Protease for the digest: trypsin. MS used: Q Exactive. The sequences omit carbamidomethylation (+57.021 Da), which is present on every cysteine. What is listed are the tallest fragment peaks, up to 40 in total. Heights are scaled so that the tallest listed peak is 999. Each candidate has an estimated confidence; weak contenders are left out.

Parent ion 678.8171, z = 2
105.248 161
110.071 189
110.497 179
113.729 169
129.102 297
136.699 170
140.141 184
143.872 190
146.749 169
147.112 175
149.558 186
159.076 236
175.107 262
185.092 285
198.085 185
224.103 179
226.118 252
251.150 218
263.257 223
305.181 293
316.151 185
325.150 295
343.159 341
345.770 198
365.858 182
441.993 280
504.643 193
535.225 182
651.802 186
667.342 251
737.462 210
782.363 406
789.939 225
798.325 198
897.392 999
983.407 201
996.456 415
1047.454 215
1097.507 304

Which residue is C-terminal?
Lysine (K)

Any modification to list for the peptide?
Modifications to report: none.

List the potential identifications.
GTTTVDDFSQGTK 0.99

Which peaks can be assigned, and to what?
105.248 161 unknown
110.071 189 unknown
110.497 179 unknown
113.729 169 unknown
129.102 297 y1-H2O
136.699 170 unknown
140.141 184 unknown
143.872 190 unknown
146.749 169 unknown
147.112 175 y1
149.558 186 unknown
159.076 236 b2
175.107 262 unknown
185.092 285 unknown
198.085 185 unknown
224.103 179 unknown
226.118 252 unknown
251.150 218 unknown
263.257 223 unknown
305.181 293 y3
316.151 185 int TVD
325.150 295 unknown
343.159 341 b4-H2O
345.770 198 unknown
365.858 182 unknown
441.993 280 unknown
504.643 193 unknown
535.225 182 unknown
651.802 186 unknown
667.342 251 y6
737.462 210 unknown
782.363 406 y7
789.939 225 unknown
798.325 198 unknown
897.392 999 y8
983.407 201 unknown
996.456 415 y9
1047.454 215 unknown
1097.507 304 y10

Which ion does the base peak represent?
The ion at m/z 897.392 is y8, corresponding to the last 8 residues (DDFSQGTK), charge 1+.

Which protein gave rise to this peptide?
Dihydropyrimidinase like 3 (dpysl3, A0A671Y1D7), residues 184 to 196.